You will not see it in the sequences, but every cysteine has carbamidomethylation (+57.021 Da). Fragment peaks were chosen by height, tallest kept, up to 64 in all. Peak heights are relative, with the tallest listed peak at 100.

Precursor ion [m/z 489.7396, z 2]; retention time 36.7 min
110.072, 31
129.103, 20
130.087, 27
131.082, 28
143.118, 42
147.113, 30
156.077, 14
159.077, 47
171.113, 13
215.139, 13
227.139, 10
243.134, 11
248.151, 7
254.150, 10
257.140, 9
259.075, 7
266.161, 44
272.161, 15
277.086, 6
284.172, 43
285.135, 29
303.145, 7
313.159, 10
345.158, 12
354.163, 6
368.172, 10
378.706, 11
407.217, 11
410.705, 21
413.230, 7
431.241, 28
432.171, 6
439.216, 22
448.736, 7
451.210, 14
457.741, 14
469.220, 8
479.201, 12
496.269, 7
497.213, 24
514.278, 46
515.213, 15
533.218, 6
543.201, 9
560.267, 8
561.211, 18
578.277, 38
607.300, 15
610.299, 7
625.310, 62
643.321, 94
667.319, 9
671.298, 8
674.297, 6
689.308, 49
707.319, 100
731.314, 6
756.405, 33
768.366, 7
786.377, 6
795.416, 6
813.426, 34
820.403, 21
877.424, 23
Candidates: {"TGIEM(+15.99)FHK": "99%"}
Calculated monoisotopic mass: 977.4641 Da
Share of listed intensity explained: 78%
Species: Homo sapiens
Residues whose order the peaks leave open: none
Assignments:
110.072	imm(H)
129.103	y1-18
130.087	y1-17
131.082	a2
143.118	int GI-28
147.113	y1
159.077	b2
171.113	int GI
215.139	int IE-28
243.134	int IE
254.150	b3-18
257.140	int FH-28
259.075	int EM(+15.99)-18
266.161	y2-18
272.161	b3
277.086	int EM(+15.99)
284.172	y2
285.135	int FH
345.158	y5-18^2+
354.163	y5^2+
378.706	y6-64^2+
407.217	y7-64^2+
410.705	y6^2+
413.230	y3-18
431.241	y3
432.171	int M(+15.99)FH
439.216	y7^2+
457.741	parent-64^2+
514.278	y4-64
560.267	y4-18
561.211	int EM(+15.99)FH
578.277	y4
643.321	y5-64
689.308	y5-18
707.319	y5
756.405	y6-64
768.366	b7-64
813.426	y7-64
820.403	y6
877.424	y7

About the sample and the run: The sample originates from Homo sapiens. Peptide fragmentation: HCD.